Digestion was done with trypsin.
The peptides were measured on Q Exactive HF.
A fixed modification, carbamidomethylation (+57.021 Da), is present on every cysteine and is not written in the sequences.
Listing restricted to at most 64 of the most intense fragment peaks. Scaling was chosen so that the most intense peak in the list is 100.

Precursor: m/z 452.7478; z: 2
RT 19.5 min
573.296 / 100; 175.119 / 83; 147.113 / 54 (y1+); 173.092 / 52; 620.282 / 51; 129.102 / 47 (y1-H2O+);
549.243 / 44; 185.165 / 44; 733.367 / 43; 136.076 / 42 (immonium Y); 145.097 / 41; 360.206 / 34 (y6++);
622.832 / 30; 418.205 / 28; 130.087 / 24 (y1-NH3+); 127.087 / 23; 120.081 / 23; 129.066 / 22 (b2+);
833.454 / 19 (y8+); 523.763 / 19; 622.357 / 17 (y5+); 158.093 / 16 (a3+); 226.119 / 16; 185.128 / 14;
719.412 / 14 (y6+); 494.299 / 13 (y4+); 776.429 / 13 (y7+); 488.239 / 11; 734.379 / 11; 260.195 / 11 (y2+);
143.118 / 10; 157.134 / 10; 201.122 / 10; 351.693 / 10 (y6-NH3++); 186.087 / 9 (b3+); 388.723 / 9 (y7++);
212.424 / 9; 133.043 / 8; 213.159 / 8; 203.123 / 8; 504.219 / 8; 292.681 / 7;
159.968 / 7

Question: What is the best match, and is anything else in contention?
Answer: AGGPQYALK - 99%